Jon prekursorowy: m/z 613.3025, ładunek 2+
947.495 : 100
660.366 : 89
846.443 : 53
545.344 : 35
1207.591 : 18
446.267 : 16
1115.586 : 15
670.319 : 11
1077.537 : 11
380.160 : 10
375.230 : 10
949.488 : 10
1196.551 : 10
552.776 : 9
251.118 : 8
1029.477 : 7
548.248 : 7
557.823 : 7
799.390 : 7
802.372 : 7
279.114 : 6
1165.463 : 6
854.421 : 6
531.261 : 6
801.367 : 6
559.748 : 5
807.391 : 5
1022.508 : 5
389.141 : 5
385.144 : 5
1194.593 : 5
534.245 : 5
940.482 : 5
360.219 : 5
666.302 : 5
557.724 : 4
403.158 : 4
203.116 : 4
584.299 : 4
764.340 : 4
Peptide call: FMTWDVALSR
Assignment confidence: very high
Molecular formula: C56H84N14O15S | Precursor error: -4.6 ppm | Bonds covered: 6 of 9 | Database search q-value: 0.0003 | Protein: GLIPR1-like protein 2 (Glipr1l2, Q9CQ35) | Location: 74-83 | Precursor neutral mass: 1224.590 Da | Order not shown by the fragments: F1-M2, L8-R10
Fragment assignments: 375.23 -> y3+ | 446.27 -> y4+ | 545.34 -> y5+ | 660.37 -> y6+ | 846.44 -> y7+ | 947.50 -> y8+ | 279.11 -> b2+ | 380.16 -> b3+ | 531.26 -> y9-NH3++ | 251.12 -> a2+ | 403.16 -> internal-TWD

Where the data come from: The material is from Mus musculus. Sperm lysed in 8 M urea with protease inhibitors, sonicated, BCA-quantified, trypsin-digested, TMT-labelled; UPLC coupled to timsTOF Pro; MaxQuant search against UniProt mouse. Recorded for this sample: material: sperm from caudal epididymis; time: 8 weeks old; multiplexed genotypes: Tmem232 knockout and wild type. Digested with trypsin. Measurements were performed with timsTOF Pro as the instrument. The peak lists were processed by MaxQuant, which moves fragments of known charge to their 1+ m/z.